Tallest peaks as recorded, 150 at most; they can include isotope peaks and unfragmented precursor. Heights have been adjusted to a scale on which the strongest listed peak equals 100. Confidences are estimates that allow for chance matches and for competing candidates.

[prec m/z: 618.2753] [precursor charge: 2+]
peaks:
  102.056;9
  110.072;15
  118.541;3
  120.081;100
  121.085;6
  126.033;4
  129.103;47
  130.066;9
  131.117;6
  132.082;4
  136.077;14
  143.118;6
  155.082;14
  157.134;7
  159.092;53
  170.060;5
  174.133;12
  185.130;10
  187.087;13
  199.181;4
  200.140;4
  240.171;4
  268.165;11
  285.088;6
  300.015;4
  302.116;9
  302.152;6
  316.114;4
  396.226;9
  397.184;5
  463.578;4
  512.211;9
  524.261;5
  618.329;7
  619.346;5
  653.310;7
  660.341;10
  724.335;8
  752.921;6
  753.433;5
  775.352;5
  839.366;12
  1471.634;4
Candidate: (-17.03)-QVWDAEMVM(+15.99)K - possible; (-17.03)-QVWDAEM(+15.99)VMK - possible
Assigned peaks (first sequence): E immonium 102.056 | y1-H2O+ 129.103 | W immonium 159.092 | int DAE 316.114 | b3+ 397.184 | b4+ 512.211 | y4+ 524.261 | y5+ 653.310 | y6-CH4SO+ 660.341 | y6+ 724.335 | y7+ 839.366

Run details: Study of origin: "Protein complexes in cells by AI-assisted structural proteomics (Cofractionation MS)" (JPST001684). This one is from Bacillus subtilis subsp. subtilis str. 168. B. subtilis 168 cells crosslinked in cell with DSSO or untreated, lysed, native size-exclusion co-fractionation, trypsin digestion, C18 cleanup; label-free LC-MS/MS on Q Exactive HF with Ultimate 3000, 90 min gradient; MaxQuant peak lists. Experimental condition: strain: 168. The protease here was trypsin.